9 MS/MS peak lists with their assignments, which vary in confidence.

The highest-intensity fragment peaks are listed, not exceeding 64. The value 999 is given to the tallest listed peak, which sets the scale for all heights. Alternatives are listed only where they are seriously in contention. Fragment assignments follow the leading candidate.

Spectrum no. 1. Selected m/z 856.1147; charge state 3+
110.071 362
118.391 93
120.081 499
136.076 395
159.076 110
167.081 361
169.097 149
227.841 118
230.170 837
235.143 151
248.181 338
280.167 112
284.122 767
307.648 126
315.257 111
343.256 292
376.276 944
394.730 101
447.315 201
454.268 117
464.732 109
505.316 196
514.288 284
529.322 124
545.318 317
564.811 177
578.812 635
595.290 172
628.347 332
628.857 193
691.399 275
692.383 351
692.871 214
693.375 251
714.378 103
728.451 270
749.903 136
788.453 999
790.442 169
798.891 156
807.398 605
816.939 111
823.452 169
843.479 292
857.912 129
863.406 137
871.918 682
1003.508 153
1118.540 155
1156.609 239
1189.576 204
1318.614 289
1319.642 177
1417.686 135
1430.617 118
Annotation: 376.276 = y1; 505.316 = y2; 691.399 = y3; 788.453 = y4; 394.730 = y4²⁺; 343.256 = b1; 728.451 = b5; 843.479 = b6; 1003.508 = b7; 1118.540 = b8; 1189.576 = b9; 1318.614 = b10; 1417.686 = b11; 315.257 = a1; 136.076 = immonium Y; 230.170 = cleaved tag
Proposed peptide: [+229.1629]-LGQSLDC[+57.0215]N[+0.9840]AEVYVVPWEK[+229.1629]
Probability correct: 99%
Also possible: -
Calculated mass: 2565.3191 Da
Order not shown by the fragments: G2-L5, Y12-V14

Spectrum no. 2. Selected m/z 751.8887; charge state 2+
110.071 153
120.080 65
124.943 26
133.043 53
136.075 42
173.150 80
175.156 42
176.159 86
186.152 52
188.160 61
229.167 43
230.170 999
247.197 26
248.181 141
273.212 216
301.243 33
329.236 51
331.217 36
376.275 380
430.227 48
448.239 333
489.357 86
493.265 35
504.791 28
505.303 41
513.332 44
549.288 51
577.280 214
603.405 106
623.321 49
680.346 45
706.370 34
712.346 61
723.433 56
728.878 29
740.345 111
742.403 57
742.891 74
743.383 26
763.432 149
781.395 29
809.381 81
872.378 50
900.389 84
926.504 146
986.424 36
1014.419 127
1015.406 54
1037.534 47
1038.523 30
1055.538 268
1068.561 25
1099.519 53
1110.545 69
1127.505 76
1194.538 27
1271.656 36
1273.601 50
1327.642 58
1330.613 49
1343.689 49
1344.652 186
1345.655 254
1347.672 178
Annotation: 376.275 = y1; 489.357 = y2; 603.405 = y3; 763.432 = y4; 926.504 = y5; 1055.538 = y6; 448.239 = b1; 577.280 = b2; 740.345 = b3; 900.389 = b4; 1014.419 = b5; 1127.505 = b6; 1037.534 = y6-H2O; 1038.523 = y6-NH3; 549.288 = a2; 712.346 = a3; 872.378 = a4; 986.424 = a5; 742.891 = p-H2O²⁺; 743.383 = p-NH3²⁺; 133.043 = immonium C(cam); 136.075 = immonium Y; 230.170 = cleaved tag
Proposed peptide: [+229.1629]-W[+31.9898]EYC[+57.0215]NLK[+229.1629]
Probability correct: 90%
Also possible: -
Calculated mass: 1501.7641 Da
Order not shown by the fragments: none

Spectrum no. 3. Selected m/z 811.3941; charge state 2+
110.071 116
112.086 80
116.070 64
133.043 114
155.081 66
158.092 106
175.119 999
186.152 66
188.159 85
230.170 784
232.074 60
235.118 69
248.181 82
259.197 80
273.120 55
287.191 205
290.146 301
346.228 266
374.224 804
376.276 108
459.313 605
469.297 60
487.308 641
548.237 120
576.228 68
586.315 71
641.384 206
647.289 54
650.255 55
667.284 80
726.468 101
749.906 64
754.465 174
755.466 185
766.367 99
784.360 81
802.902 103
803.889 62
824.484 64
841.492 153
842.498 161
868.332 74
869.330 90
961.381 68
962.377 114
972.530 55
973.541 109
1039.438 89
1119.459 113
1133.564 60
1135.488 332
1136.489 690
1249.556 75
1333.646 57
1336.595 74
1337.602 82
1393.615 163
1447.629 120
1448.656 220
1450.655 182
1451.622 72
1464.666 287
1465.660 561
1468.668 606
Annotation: 175.119 = y1; 290.146 = y2; 650.255 = y5; 868.332 = y7; 1135.488 = y10; 287.191 = b1; 374.224 = b2; 487.308 = b3; 641.384 = b5; 754.465 = b6; 841.492 = b7; 972.530 = b8; 158.092 = y1-NH3; 273.120 = y2-NH3; 469.297 = b3-H2O; 259.197 = a1; 346.228 = a2; 459.313 = a3; 726.468 = a6; 155.081 = int. PG; 232.074 = int. C[+57.0215]A; 112.086 = immonium R-NH3; 133.043 = immonium C(cam); 230.170 = cleaved tag; 842.498 = b7 iso1
Proposed peptide: [+229.1629]-GSLPGLSMC[+57.0215]AEDR
Probability correct: 99%
Also possible: -
Calculated mass: 1620.7803 Da
Specificity: one end was not made by the enzyme
Order not shown by the fragments: P4-G5, C9-E11

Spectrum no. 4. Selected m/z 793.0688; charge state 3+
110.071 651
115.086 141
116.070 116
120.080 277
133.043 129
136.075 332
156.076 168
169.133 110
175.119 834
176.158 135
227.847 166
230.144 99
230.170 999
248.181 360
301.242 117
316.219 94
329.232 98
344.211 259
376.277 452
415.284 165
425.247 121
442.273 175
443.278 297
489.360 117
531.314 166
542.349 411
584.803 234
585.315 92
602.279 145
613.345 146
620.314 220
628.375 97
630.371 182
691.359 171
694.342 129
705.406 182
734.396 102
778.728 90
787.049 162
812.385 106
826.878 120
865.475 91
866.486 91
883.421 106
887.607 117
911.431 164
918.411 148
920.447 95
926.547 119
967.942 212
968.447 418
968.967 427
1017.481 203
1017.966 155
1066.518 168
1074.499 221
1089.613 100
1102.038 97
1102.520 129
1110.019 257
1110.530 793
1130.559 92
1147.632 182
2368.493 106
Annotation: 175.119 = y1; 442.273 = y4; 613.345 = y6; 926.547 = y9; 1089.613 = y10; 918.411 = y16²⁺; 967.942 = y17²⁺; 1017.481 = y18²⁺; 344.211 = b1; 443.278 = b2; 542.349 = b3; 705.406 = b4; 425.247 = y4-NH3; 316.219 = a1; 415.284 = a2; 787.049 = p-H2O³⁺; 133.043 = immonium C(cam); 136.075 = immonium Y; 230.170 = cleaved tag; 968.447 = y17²⁺ iso1
Proposed peptide: [+229.1629]-NVVYTC[+57.0215]NEGYSLIGNPVAR with a sodium ion in place of a proton (+21.982 Da); the site is not settled
Probability correct: 90%
Also possible: -

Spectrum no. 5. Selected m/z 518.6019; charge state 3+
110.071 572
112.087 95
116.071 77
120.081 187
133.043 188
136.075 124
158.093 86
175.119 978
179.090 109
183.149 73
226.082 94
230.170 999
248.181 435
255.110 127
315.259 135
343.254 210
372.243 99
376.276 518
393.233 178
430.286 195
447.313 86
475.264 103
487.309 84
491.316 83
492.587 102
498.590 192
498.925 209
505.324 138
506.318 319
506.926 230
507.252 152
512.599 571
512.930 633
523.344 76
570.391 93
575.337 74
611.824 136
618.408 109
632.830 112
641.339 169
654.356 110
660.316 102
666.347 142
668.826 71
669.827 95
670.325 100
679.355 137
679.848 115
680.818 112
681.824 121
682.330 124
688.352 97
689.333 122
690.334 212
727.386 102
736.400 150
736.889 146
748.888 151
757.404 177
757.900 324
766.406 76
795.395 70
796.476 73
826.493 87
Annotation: 175.119 = y1; 343.254 = b1; 430.286 = b2; 826.493 = b6; 632.830 = b9²⁺; 158.093 = y1-NH3; 681.824 = b10-NH3²⁺; 315.259 = a1; 512.599 = p-H2O³⁺; 512.930 = p-NH3³⁺; 112.087 = immonium R-NH3; 230.170 = cleaved tag; 682.330 = b10-NH3²⁺ iso1
Proposed peptide: [+229.1629]-LSPLGEEMRDR and a sodium ion in place of a proton (+21.982 Da), position not fixed by the fragments
Probability correct: 90%
Also possible: -

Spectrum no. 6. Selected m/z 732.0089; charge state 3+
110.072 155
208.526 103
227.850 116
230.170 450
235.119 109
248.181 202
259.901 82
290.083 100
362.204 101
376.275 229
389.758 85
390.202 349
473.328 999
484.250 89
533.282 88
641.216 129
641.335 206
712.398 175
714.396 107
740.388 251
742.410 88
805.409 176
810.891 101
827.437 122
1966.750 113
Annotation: 376.275 = y1; 473.328 = y2; 805.409 = y5; 390.202 = b1; 641.335 = b4; 740.388 = b5; 827.437 = b6; 362.204 = a1; 712.398 = a5; 290.083 = int. C[+57.0215]E; 230.170 = cleaved tag
Proposed peptide: [+229.1629]-C[+57.0215]PPGVSGTNC[+57.0215]EDGC[+57.0215]PK[+229.1629] with an M+1 precursor
Probability correct: 90%
Also possible: -
Calculated mass: 2192.0066 Da
Order not shown by the fragments: P2-G4, G7-E11, D12-C14

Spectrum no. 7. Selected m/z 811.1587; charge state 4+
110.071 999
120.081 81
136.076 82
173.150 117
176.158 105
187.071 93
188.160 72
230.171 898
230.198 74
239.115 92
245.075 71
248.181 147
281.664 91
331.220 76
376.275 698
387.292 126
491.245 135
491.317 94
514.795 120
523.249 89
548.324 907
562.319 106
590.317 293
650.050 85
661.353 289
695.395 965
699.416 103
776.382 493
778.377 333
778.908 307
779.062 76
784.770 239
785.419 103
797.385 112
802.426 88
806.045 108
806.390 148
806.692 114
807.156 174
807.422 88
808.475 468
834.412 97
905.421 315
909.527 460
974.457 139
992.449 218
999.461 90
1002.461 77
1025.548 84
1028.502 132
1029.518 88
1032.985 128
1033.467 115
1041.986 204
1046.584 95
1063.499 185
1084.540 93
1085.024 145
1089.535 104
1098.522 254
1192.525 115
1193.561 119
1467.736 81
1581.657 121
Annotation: 376.275 = y1; 548.324 = y3; 695.395 = y4; 808.475 = y5; 909.527 = y6; 1046.584 = y7; 1025.548 = y13²⁺; 331.220 = b1; 491.245 = b2; 590.317 = b3; 661.353 = b4; 776.382 = b5; 905.421 = b6; 992.449 = b7; 1063.499 = b8; 1192.525 = b9; 1041.986 = b14²⁺; 1098.522 = b15²⁺; 778.377 = b16³⁺; 514.795 = y7-H2O²⁺; 974.457 = b7-H2O; 1032.985 = b14-H2O²⁺; 1033.467 = b14-NH3²⁺; 562.319 = a3; 187.071 = int. AD; 239.115 = int. HT; 245.075 = int. DE; 110.071 = immonium H; 120.081 = immonium F; 230.171 = cleaved tag
Proposed peptide: [+229.1629]-TC[+57.0215]VADESAENC[+57.0215]D[+57.0215]K[+229.1629]SLHTLFGDK[+229.1629]
Probability correct: 65%
Also possible: [+229.1629]-TC[+57.0215]VADESAE[+57.0215]NC[+57.0215]DK[+229.1629]SLHTLFGDK[+229.1629] - 5%

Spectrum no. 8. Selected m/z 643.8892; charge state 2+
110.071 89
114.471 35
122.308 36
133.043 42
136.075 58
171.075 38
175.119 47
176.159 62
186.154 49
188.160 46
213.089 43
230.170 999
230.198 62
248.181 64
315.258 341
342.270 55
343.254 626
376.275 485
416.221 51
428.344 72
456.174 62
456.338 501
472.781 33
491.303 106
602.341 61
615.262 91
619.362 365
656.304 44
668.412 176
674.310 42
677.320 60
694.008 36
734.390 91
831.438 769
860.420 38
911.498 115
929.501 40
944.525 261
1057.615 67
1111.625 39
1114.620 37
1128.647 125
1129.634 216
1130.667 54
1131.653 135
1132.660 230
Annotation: 376.275 = y1; 491.303 = y2; 619.362 = y3; 734.390 = y4; 831.438 = y5; 416.221 = y5²⁺; 944.525 = y6; 343.254 = b1; 456.338 = b2; 668.412 = b4; 911.498 = b6; 602.341 = y3-NH3; 315.258 = a1; 428.344 = a2; 213.089 = int. PD; 456.174 = int. PDQD; 230.170 = cleaved tag
Proposed peptide: [+229.1629]-ILPDQDK[+229.1629]
Probability correct: 99%
Also possible: -
Calculated mass: 1285.7647 Da
Specificity: one end was not made by the enzyme
Order not shown by the fragments: none

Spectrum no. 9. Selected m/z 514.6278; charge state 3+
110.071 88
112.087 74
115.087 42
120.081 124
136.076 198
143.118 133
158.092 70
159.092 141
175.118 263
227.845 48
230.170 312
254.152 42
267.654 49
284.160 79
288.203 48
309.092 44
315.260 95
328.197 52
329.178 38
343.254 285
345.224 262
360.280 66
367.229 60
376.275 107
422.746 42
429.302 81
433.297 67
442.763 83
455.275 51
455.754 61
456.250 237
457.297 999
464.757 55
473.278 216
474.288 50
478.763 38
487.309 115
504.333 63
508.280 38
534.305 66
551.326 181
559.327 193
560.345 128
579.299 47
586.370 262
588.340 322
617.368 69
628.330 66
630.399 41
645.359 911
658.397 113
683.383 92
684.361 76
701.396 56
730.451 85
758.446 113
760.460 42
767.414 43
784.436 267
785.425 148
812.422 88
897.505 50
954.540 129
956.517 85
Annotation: 175.118 = y1; 288.203 = y2; 345.224 = y3; 473.278 = y4; 586.370 = y5; 701.396 = y6; 784.436 = y7; 897.505 = y8; 954.540 = y9; 343.254 = b1; 457.297 = b2; 588.340 = b3; 645.359 = b4; 758.446 = b5; 956.517 = b7; 158.092 = y1-NH3; 328.197 = y3-NH3; 455.275 = y4-H2O; 456.250 = y4-NH3; 683.383 = y6-H2O; 684.361 = y6-NH3; 767.414 = y7-NH3; 628.330 = b4-NH3; 315.260 = a1; 429.302 = a2; 560.345 = a3; 617.368 = a4; 730.451 = a5; 254.152 = int. GIT[-18.0106]; 112.087 = immonium R-NH3; 230.170 = cleaved tag
Proposed peptide: [+229.1629]-LNMGIT[-18.0106]DLQGLR
Probability correct: 75%
Also possible: [+229.1629]-LNMGITD[-18.0106]LQGLR - 15%

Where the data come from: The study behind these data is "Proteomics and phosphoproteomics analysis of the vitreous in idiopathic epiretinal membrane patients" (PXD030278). The sample was sourced from Homo sapiens. Conditions of this sample: material: vitreous humor. Digest: trypsin. Data were collected with HCD fragmentation on Orbitrap Exploris 480.